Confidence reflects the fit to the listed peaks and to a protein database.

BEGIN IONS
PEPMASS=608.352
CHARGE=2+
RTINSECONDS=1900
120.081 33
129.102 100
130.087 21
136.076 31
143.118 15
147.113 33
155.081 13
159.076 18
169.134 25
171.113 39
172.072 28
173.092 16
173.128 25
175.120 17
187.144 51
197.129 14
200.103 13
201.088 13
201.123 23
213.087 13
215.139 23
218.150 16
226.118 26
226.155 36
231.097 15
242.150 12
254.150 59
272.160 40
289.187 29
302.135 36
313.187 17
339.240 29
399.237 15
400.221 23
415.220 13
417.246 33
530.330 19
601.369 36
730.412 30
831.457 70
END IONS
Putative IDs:
#1 IGTITEAIQAAK, probability 0.99
Modifications: none | Calculated mass: 1214.6871 Da | Intensity explained: 76% | Observed mass: 1214.689 Da | Stretches of unproven order: I1-G2
Peak labels: 147.113: y1; 218.150: y2; 289.187: y3; 417.246: y4; 530.330: y5; 601.369: y6; 730.412: y7; 831.457: y8; 171.113: b2; 272.160: b3; 129.102: y1-H2O; 130.087: y1-NH3; 201.123: y2-NH3; 399.237: y4-H2O; 400.221: y4-NH3; 254.150: b3-H2O; 143.118: a2; 159.076: int(GT); 173.092: int(EA-CO); 187.144: int(TI-CO); 197.129: int(TI-H2O); 200.103: int(QA); 201.088: int(EA); 213.087: int(TE-H2O); 215.139: int(TI); 231.097: int(TE); 242.150: int(IQ); 302.135: int(TEA); 313.187: int(AIQ); 415.220: int(ITEA)

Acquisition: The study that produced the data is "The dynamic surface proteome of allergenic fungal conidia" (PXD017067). Sample conditions: organism: Alternaria alternata; material: resting conidia. The enzyme used for digestion was trypsin. Spectrometer: Q Exactive.